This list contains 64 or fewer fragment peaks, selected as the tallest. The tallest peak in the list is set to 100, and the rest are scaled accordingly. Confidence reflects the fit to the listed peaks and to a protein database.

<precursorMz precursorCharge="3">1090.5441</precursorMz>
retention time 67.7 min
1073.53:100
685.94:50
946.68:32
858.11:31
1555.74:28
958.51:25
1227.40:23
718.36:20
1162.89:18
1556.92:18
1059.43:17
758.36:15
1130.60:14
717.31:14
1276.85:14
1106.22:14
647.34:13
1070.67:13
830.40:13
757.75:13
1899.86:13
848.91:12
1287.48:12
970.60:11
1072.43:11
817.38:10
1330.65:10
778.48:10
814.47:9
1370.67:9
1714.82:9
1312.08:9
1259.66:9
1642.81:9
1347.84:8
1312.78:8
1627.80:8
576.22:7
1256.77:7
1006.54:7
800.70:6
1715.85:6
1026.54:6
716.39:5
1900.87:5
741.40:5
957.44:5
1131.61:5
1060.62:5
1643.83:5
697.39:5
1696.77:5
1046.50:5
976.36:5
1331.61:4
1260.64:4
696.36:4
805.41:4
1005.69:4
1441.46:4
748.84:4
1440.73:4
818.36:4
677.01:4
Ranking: {"(+229.16)-RVSGEPQQSGDGSLSPQAEAIEVAAGESAGR": "99%"}
PTMs: a TMT 6/10/11-plex tag on the N-terminus
Cleavages seen: 14 of 30
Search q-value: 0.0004
Fragment assignments: 685.94 b11²⁺, 946.68 y10, 858.11 b15²⁺, 1555.74 y16, 1227.40 b22²⁺, 718.36 y8, 1162.89 b21²⁺, 1556.92 y16 13C, 1059.43 y11, 758.36 b5, 1130.60 y12, 1276.85 b23²⁺, 1106.22 b20²⁺, 647.34 y7, 1070.67 b19²⁺, 757.75 b13²⁺, 1899.86 y20, 848.91 b15-H2O²⁺, 970.60 b17²⁺, 817.38 y9, 1330.65 y14, 778.48 y16²⁺, 814.47 b14²⁺, 1370.67 b11, 1714.82 b15, 1312.08 b24²⁺ or y27-H2O²⁺, 1259.66 y13, 1642.81 y17, 1347.84 b25²⁺, 1627.80 b14, 576.22 y6, 1256.77 y26²⁺, 1715.85 b15 13C, 1900.87 y20 13C, 741.40 b5-NH3, 1131.61 y12 13C, 1060.62 y11 13C, 1643.83 y17 13C, 1696.77 b15-H2O, 1331.61 y14 13C, 1260.64 y13 13C, 818.36 y9 13C

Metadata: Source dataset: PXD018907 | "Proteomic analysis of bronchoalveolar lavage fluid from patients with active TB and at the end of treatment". Species: Homo sapiens. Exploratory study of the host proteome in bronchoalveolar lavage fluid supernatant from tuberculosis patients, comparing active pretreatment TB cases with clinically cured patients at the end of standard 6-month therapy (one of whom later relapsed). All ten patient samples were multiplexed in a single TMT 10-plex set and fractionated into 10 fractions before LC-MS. Experimental condition: material: bronchoalveolar lavage fluid supernatant; mixed groups: active TB pretreatment and end of treatment in one TMT set; extract: albumin and IgG depleted, C18 StageTip fractionated peptides; fraction: fraction 2. Proteins were cut into peptides with trypsin. Acquisition details: instrument Orbitrap Fusion Lumos, fragmentation CID. MS2 resolution: low (0.5 m/z tolerance).